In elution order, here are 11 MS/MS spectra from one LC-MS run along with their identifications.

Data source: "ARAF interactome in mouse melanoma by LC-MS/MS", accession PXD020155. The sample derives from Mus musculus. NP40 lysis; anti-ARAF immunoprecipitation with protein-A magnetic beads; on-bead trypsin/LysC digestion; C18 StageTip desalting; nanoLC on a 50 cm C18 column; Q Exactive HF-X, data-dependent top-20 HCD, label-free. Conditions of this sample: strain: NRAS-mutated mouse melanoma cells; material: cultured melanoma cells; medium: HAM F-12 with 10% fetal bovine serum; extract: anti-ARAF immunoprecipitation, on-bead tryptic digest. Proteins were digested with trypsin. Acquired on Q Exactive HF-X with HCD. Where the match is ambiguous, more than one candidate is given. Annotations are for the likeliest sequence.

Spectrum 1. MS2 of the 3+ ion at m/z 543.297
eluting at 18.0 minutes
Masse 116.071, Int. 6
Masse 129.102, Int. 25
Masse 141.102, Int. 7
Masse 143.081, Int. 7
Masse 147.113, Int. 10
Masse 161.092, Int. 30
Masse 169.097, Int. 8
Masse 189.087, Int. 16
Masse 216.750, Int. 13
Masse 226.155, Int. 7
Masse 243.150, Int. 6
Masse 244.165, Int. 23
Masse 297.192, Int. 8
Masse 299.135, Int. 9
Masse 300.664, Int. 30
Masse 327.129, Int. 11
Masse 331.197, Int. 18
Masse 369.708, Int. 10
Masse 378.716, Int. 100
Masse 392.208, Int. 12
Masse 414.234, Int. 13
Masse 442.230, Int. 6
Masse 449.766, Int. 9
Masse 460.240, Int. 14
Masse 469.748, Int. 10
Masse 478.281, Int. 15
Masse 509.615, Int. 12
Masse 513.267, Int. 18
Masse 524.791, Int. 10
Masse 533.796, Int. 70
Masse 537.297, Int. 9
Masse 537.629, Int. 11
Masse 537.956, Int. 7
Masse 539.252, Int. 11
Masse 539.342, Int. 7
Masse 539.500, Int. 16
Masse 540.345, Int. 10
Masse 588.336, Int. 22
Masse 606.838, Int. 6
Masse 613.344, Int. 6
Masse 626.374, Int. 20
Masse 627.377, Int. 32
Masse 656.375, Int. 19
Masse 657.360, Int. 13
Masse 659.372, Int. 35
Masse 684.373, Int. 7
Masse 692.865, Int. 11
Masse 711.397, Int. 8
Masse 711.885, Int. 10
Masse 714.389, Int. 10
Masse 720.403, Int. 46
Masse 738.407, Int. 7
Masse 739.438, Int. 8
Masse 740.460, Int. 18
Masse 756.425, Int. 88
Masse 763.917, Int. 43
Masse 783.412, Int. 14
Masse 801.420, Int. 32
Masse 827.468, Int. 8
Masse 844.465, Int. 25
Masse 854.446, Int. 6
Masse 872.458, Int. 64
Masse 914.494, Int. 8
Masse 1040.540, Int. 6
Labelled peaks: y7^2 = 378.716, y7 = 756.425, b9 = 872.458, y14^2 = 720.403, y15^2 = 763.917, y6 = 659.372, b8 = 801.420, a2 = 161.092, a9 = 844.465, y1-H2O = 129.102, y2 = 244.165, y5 = 588.336, y13^2 = 656.375, y3 = 331.197, PAKES internal = 513.267, b2 = 189.087, b8-H2O = 783.412, y4 = 460.240, y8^2 = 414.234, b8-H2O^2 = 392.208, y15^3 = 509.615, p-H2O^3 13C = 537.629, b14^2 = 692.865, y14-NH3^2 = 711.885, y7-H2O^2 = 369.708, y1 = 147.113, b7 = 714.389, b3-H2O = 299.135, p-H2O^3 = 537.297, y8 = 827.468, AP internal = 169.097, y9 = 914.494, y14-H2O^2 = 711.397, PAK internal = 297.192, AA internal = 143.081, y2-H2O = 226.155, y7-H2O = 738.407, AP-CO internal = 141.102, y4-H2O = 442.230, b9-H2O = 854.446, b11 = 1040.540, y12^2 = 606.838
Best match: TSQVRAASAPAKESPK
Estimated confidence: 0.99
Formula: C68H118N22O24 | Monoisotopic mass: 1626.8689 Da | Protein match: Treacle protein (Tcof1, O08784) | Precursor neutral mass: 1626.869 Da

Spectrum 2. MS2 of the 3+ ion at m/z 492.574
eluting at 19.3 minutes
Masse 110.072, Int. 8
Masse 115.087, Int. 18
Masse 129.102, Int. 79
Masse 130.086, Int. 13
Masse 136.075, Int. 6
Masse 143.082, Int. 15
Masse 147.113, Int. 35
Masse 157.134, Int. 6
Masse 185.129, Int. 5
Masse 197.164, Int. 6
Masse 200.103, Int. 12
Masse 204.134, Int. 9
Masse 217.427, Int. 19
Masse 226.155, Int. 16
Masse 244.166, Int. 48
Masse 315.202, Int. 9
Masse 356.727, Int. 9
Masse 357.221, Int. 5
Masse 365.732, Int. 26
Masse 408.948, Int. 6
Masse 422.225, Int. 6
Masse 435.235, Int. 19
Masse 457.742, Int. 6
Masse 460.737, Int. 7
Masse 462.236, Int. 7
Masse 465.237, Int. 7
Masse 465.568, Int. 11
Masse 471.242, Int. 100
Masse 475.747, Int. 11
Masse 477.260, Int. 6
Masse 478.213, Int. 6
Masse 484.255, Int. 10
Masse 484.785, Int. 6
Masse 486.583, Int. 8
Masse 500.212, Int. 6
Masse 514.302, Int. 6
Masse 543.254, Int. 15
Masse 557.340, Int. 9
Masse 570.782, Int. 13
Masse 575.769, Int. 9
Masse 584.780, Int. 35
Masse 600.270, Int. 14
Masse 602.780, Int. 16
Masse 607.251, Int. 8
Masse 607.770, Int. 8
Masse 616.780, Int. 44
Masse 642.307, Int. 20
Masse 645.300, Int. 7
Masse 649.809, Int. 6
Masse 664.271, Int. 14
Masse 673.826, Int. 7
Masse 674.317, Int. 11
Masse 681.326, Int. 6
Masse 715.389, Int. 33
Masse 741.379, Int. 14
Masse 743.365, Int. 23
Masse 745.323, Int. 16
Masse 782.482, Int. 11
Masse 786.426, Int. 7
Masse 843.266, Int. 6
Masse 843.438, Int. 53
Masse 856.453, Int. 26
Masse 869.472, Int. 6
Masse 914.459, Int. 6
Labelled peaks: p-CH4SO^3 = 471.242, y1-H2O = 129.102, y2 = 244.166, b11^2 = 616.780, y1 = 147.113, y6 = 715.389, y8^2 = 435.235, y2-H2O = 226.155, b5-CH4SO = 543.254, b6-CH4SO = 600.270, b6 = 664.271, y1-NH3 = 130.086, b5 = 607.251, b11-H2O^2 = 607.770, y4 = 462.236, b4 = 478.213, y8 = 869.472
Best match: RM(+15.99)SSEGPPRMSPK
Estimated confidence: 0.99
Formula: C59H102N20O20S2 | Monoisotopic mass: 1474.7021 Da | Protein match: Ataxin-2 (Atxn2, O70305) | Precursor neutral mass: 1474.700 Da

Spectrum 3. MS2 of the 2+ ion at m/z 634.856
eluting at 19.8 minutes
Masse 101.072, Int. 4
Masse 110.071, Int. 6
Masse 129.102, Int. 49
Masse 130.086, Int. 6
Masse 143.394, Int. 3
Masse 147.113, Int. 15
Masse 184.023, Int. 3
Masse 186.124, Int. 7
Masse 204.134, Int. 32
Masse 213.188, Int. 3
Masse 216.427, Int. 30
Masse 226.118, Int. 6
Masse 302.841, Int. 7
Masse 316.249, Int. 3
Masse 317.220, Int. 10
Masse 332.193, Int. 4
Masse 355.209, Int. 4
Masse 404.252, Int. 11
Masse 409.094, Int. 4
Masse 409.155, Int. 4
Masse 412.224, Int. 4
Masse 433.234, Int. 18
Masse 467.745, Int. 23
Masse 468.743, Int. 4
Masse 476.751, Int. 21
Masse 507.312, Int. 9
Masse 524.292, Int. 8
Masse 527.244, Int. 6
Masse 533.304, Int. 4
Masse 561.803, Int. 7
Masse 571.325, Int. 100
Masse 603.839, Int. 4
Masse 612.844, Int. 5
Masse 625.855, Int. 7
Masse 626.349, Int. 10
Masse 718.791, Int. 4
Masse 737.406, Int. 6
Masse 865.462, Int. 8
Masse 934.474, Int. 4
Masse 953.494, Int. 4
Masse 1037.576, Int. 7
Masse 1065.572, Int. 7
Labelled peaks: y1-H2O = 129.102, y2 = 204.134, b9-H2O^2 = 467.745, b9^2 = 476.751, b8^2 = 433.234, y1 = 147.113, y4 = 404.252, y3 = 317.220, p-NH3^2 = 626.349, b10-H2O^2 = 524.292, b8 = 865.462, y2-H2O = 186.124, b10 = 1065.572, p-H2O^2 = 625.855, b11^2 = 561.803, b7 = 737.406, imm H = 110.071, y1-NH3 = 130.086, imm Q = 101.072
Best match: TTARHGLQSLGK
Estimated confidence: 0.90
Formula: C53H93N19O17 | Monoisotopic mass: 1267.6997 Da | Protein match: Proline-rich coiled-coil 2C (Prrc2c, S4R2E2) | Precursor neutral mass: 1267.697 Da

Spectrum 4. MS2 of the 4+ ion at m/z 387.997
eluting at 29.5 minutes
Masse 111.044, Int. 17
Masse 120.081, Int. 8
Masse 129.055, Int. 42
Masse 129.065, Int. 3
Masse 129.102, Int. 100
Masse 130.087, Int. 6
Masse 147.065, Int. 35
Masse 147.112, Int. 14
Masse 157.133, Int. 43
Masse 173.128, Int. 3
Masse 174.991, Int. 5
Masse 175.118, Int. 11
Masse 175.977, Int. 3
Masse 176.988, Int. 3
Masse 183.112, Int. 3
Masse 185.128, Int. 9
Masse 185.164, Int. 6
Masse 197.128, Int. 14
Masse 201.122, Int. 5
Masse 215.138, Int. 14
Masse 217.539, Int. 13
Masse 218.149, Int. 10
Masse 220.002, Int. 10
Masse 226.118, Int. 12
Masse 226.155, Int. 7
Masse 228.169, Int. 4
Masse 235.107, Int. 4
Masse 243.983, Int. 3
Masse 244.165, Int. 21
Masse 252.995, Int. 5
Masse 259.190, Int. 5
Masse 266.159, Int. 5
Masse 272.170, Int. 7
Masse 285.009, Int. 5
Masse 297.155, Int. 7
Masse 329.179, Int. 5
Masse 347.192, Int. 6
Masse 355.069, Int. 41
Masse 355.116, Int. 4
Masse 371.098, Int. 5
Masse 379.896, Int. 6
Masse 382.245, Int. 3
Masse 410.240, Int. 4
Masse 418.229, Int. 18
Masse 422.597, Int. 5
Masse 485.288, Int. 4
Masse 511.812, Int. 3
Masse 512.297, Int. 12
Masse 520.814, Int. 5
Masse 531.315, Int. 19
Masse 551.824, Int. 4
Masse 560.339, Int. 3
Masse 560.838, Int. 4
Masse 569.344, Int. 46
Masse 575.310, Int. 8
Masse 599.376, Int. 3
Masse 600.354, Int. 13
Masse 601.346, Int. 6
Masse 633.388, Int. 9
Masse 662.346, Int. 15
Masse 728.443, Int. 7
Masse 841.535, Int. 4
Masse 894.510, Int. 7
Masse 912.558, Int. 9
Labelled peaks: y1-H2O = 129.102, y10^2 = 569.344, a2 = 157.133, y2 = 244.165, y1 = 147.112, y5 = 600.354, y9-NH3^2 = 512.297, y8 = 912.558, b2 = 185.128, y11^2 = 633.388, y2-H2O = 226.155, PQA internal = 297.155, y6 = 728.443, y10^3 = 379.896, y1-NH3 = 130.087, y11^3 = 422.597, y9^2 = 520.814, y4-H2O = 485.288, y10-NH3^2 = 560.838, PQAI internal = 410.240, y7 = 841.535
Best match: ALVKPQAIKPKMPK
Estimated confidence: 0.99
Formula: C72H129N19O16S | Monoisotopic mass: 1547.9585 Da | Precursor neutral mass: 1547.959 Da

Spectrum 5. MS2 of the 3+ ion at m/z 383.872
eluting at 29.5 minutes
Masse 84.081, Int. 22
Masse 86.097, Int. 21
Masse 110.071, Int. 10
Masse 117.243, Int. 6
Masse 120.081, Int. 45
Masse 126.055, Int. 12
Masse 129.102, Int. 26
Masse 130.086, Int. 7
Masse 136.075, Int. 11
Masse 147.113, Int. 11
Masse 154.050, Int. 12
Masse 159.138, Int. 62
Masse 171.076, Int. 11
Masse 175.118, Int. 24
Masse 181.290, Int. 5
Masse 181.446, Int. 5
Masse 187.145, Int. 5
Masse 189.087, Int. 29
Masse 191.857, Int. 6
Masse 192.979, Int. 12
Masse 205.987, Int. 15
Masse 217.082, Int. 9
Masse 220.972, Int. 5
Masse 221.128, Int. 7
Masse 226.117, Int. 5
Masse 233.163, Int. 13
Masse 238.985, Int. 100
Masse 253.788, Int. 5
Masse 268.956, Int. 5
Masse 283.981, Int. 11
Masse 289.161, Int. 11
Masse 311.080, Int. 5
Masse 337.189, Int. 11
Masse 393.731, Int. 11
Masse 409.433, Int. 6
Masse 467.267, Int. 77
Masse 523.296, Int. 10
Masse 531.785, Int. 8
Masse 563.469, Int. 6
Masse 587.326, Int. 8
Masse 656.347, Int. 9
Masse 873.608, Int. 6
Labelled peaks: y7^2 = 467.267, imm F = 120.081, a2 = 189.087, y1 = 175.118, imm L/I = 86.097, y6^2 = 393.731, y5^2 = 337.189, y2 = 289.161, b2 = 217.082, y5-NH3 = 656.347, y8^2 = 531.785
Best match: SEFLVRENR
Estimated confidence: 0.99
Formula: C49H80N16O16 | Monoisotopic mass: 1148.5938 Da | Precursor neutral mass: 1148.594 Da

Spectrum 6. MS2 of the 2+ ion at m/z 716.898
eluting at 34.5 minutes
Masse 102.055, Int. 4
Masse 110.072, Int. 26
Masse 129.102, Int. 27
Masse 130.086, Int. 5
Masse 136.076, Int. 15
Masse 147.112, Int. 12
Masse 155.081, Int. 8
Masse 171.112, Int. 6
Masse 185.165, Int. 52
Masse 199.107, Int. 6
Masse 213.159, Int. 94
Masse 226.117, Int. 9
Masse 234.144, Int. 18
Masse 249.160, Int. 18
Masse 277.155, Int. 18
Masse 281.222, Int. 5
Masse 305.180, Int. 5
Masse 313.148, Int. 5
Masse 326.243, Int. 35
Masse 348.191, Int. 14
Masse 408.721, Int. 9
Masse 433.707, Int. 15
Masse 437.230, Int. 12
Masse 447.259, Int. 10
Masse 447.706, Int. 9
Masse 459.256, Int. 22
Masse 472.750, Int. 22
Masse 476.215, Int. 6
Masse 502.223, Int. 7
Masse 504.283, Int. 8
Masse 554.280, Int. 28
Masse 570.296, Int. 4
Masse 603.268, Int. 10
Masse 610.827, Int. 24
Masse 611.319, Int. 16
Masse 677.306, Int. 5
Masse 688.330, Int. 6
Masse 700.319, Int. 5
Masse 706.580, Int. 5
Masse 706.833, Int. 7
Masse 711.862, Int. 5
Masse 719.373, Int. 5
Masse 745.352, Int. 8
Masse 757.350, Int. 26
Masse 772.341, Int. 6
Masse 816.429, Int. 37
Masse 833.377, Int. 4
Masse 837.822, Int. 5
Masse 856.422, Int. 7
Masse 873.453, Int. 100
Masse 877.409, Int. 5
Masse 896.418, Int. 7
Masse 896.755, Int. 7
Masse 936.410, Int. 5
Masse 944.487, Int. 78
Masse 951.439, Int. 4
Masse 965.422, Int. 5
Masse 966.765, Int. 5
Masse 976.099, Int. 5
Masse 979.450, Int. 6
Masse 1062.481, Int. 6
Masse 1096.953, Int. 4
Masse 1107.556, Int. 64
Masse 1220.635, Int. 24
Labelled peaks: y8 = 873.453, b2 = 213.159, y9 = 944.487, y10 = 1107.556, a2 = 185.165, y7 = 816.429, b3 = 326.243, y10^2 = 554.280, y1-H2O = 129.102, y11 = 1220.635, y11^2 = 610.827, y9^2 = 472.750, IY internal = 277.155, IY-CO internal = 249.160, imm Y = 136.076, IYA internal = 348.191, y8^2 = 437.230, y1 = 147.112, VIYA internal = 447.259, y7^2 = 408.721, AGP internal = 226.117, y4 = 504.283, GP internal = 155.081, y8-NH3 = 856.422, y1-NH3 = 130.086, PNT internal = 313.148, y6 = 719.373
Best match: LVIYAGPNTNSRK
Estimated confidence: 0.99
Formula: C63H105N19O19 | Monoisotopic mass: 1431.7834 Da | Protein match: HECT domain E3 ubiquitin protein ligase 4 (Hectd4, E9Q2E4) | Precursor neutral mass: 1431.781 Da

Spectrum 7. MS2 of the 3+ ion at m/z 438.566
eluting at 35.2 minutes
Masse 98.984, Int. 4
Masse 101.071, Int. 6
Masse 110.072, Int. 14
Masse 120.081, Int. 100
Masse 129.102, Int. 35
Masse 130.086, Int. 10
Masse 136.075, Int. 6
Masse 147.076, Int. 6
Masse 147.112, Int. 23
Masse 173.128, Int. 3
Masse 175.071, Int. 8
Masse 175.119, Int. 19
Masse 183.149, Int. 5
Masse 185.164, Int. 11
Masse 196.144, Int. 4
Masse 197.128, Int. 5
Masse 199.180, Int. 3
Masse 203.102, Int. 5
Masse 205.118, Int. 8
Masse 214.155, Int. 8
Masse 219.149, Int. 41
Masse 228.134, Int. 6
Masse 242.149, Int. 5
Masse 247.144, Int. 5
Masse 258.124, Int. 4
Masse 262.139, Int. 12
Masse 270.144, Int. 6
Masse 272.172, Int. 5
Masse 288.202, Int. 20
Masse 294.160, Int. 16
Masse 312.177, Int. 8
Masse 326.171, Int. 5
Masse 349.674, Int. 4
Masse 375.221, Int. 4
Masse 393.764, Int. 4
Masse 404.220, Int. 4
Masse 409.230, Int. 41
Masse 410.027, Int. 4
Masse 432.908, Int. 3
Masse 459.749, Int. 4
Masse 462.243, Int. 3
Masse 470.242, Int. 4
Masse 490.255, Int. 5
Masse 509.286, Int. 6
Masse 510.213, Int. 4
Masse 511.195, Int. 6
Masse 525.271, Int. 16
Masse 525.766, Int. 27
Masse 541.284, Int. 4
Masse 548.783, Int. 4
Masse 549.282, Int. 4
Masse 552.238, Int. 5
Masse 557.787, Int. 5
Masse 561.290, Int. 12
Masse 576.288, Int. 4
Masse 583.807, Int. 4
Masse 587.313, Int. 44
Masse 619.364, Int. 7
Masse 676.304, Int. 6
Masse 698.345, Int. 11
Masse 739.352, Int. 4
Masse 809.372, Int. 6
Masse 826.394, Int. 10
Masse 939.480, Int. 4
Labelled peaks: imm F = 120.081, a2 = 219.149, y1-H2O = 129.102, y9-NH3^2 = 525.766, y1 = 147.112, y9-H2O^2 = 525.271, imm H = 110.072, y5 = 561.290, y2 = 262.139, y6 = 698.345, y7 = 826.394, y1-NH3 = 130.086, QL-CO internal = 214.155, imm Q = 101.071, y7-NH3 = 809.372, VQ internal = 228.134, b2 = 247.144, QL internal = 242.149, y6^2 = 349.674, b8 = 939.480, y3 = 375.221, y10^2 = 583.807, b8^2 = 470.242
Best match: FVQLQHGEIDK
Estimated confidence: 0.99
Formula: C59H92N16O18 | Monoisotopic mass: 1312.6776 Da | Protein match: Cytoplasmic polyadenylation element-binding protein 4 (Cpeb4, Q7TN98) | Precursor neutral mass: 1312.676 Da

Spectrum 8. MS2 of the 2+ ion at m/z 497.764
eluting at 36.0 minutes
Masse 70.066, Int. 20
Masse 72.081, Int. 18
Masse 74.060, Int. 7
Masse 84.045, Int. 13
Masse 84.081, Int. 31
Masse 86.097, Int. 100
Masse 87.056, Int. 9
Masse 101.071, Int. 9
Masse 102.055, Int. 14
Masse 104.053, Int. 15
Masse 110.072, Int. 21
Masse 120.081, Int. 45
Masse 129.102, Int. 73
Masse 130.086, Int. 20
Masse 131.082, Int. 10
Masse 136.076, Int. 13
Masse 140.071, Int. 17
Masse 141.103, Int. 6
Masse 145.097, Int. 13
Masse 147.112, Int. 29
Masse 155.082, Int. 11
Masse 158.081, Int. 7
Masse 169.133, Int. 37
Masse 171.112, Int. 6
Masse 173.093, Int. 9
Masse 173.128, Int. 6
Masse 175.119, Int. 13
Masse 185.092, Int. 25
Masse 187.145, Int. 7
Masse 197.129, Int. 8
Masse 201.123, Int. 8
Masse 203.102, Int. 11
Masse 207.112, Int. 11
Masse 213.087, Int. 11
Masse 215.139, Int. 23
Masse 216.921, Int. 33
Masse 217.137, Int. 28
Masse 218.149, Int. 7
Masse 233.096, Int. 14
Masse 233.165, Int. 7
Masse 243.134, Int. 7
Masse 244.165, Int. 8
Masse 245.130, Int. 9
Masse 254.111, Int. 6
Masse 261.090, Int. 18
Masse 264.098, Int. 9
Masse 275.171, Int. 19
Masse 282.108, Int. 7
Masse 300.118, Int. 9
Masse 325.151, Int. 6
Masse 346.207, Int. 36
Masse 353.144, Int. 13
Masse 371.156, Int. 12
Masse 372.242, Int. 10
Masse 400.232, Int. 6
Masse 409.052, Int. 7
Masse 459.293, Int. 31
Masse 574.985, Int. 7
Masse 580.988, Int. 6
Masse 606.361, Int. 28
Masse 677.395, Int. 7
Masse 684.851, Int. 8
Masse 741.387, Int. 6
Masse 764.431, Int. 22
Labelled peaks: imm L/I = 86.097, y1-H2O = 129.102, imm F = 120.081, y4 = 346.207, imm K-NH3 = 84.081, y5 = 459.293, y1 = 147.112, y6 = 606.361, y8 = 764.431, y1-NH3 = 130.086, y3 = 275.171, a1 = 102.055, imm E-H2O = 84.045, b4-H2O = 371.156, a2 = 203.102, b2-H2O = 213.087, b3-H2O = 300.118, y2-NH3 = 201.123, y7 = 677.395, y2 = 218.149, imm T = 74.060
Best match: ETSAFIAGAK
Estimated confidence: 0.99
Formula: C44H71N11O15 | Monoisotopic mass: 993.5131 Da | Protein match: Activating signal cointegrator 1 complex subunit 3 (Ascc3, E9PZJ8) | Precursor neutral mass: 993.513 Da

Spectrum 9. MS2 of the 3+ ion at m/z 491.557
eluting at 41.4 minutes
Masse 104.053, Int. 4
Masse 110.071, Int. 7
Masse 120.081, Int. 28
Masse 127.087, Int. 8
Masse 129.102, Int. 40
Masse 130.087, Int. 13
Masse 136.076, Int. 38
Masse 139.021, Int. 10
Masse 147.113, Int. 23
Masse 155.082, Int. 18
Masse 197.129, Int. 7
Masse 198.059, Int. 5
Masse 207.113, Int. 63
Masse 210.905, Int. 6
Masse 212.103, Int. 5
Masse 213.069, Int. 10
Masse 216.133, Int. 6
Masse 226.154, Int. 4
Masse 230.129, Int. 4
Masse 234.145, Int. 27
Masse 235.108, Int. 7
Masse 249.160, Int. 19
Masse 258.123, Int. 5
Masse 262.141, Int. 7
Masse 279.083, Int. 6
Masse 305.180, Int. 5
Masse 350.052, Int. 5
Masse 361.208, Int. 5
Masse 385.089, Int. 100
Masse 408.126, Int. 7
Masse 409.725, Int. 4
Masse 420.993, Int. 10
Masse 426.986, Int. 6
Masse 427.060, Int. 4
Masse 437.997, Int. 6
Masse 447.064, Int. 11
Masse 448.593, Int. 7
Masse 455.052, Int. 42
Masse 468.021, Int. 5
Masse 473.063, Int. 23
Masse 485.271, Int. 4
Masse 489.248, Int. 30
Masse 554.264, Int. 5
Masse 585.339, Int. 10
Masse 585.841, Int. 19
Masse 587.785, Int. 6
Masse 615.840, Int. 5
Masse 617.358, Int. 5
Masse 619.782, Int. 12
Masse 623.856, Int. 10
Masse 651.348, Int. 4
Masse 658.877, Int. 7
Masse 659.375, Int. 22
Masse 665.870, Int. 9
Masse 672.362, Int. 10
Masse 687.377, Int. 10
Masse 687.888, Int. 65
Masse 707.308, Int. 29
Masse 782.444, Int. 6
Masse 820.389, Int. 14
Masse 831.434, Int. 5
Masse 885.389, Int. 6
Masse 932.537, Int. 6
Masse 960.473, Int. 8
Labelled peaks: a2 = 207.113, y1-H2O = 129.102, y4 = 489.248, imm F = 120.081, y1 = 147.113, y1-NH3 = 130.087, y10^2 = 619.782, y8 = 960.473, b2 = 235.108, MM(+15.99)E internal = 408.126, y10-CH4SO^2 = 587.785, y9^2 = 554.264, y7 = 831.434, imm M = 104.053
Best match: SFMM(+15.99)EVKDPNMK
Estimated confidence: 0.90
Could also be: SFM(+15.99)MEVKDPNMK (prob. 0.10)
Formula: C62H101N15O20S3 | Monoisotopic mass: 1471.6509 Da | Protein match: E3 ubiquitin-protein ligase RBBP6 (Rbbp6, P97868) | Precursor neutral mass: 1471.649 Da

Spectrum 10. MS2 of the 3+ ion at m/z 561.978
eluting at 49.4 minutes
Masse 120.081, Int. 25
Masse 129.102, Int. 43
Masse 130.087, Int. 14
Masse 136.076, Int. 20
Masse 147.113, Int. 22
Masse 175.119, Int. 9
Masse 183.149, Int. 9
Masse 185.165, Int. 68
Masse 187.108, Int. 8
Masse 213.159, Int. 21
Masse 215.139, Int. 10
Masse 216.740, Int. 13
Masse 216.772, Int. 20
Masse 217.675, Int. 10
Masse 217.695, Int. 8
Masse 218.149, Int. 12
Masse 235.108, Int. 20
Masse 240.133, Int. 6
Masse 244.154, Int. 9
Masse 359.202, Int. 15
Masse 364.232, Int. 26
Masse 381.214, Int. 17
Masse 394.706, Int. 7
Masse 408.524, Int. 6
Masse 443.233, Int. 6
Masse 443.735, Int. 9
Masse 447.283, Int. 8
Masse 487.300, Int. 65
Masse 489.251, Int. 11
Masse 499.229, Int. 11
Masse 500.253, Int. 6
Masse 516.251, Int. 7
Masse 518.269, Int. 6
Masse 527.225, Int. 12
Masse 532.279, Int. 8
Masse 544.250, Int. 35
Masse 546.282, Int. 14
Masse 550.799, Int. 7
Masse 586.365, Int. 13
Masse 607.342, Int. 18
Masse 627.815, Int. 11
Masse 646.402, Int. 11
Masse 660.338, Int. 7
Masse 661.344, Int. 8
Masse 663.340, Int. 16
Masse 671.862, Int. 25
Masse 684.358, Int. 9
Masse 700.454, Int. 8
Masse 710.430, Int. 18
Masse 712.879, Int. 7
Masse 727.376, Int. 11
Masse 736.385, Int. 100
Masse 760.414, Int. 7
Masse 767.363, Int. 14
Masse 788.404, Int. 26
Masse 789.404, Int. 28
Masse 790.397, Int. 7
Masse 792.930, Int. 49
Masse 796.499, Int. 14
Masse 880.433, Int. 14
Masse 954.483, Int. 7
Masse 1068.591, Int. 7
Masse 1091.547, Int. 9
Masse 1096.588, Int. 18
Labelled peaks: y12^2 = 736.385, a2 = 185.165, y13^2 = 792.930, y1-H2O = 129.102, y11^2 = 671.862, y1 = 147.113, b2 = 213.159, imm Y = 136.076, y10^2 = 607.342, y3 = 381.214, y1-NH3 = 130.087, y2 = 218.149, y12-H2O^2 = 727.376, y9^2 = 550.799, y4 = 518.269
Best match: VLEELGQRLQHYAK
Estimated confidence: 0.99
Formula: C75H122N22O22 | Monoisotopic mass: 1682.9104 Da | Protein match: Heat shock protein 105 kDa (Hsph1, Q61699) | Precursor neutral mass: 1682.912 Da
Probable co-eluting peptide: DFQLRQPPLVPSRK, charge 3, m/z 560.99; its peaks: y4 = 487.300, y5 = 586.365, b6 = 788.404, y7 = 796.499

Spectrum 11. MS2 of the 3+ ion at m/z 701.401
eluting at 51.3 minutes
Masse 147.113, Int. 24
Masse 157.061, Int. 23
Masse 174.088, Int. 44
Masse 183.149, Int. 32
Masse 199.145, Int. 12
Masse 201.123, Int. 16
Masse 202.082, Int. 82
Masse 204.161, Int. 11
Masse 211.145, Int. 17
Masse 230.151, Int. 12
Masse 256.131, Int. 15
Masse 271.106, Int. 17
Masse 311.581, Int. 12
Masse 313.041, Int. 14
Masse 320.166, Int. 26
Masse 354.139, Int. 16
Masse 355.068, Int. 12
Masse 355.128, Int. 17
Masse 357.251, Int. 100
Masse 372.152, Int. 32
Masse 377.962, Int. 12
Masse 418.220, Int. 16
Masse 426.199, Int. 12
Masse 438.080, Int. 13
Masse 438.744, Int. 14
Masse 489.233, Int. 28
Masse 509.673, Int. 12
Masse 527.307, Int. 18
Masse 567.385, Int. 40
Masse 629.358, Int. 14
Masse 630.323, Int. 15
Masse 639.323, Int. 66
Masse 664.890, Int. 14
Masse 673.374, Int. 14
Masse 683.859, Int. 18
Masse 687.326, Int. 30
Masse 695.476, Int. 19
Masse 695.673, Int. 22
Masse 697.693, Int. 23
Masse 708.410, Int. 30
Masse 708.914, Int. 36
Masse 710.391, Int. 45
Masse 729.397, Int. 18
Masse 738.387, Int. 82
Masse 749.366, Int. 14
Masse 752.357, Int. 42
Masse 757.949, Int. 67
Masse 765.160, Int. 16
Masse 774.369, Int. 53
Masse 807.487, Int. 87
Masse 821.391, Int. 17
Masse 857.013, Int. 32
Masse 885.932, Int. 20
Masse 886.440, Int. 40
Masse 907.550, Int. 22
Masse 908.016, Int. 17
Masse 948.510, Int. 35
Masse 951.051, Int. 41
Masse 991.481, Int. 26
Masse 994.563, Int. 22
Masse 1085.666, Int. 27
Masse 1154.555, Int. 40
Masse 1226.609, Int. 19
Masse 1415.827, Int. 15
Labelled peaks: y3 = 357.251, y14^2 = 807.487, b2 = 202.082, y13^2 = 757.949, a2 = 174.088, y17^2 = 951.051, y5 = 567.385, y12^2 13C = 708.914, b4-H2O = 372.152, PI-CO internal = 183.149, y15^2 = 857.013, y12^2 = 708.410, b5 = 489.233, y9 = 1085.666, y1 = 147.113, y18^2 = 994.563, y16^2 = 907.550, y6 = 695.476, PI internal = 211.145, b3-H2O = 271.106, TV internal = 201.123, y12 = 1415.827, y11^2 = 664.890, VV internal = 199.145
Best match: NSSTVVVSDKYNLKPIPLK
Estimated confidence: 0.99
Formula: C95H160N24O29 | Monoisotopic mass: 2101.1783 Da | Protein match: Serine/threonine-protein phosphatase 1 regulatory subunit 10 (Ppp1r10, Q80W00) | Precursor neutral mass: 2101.181 Da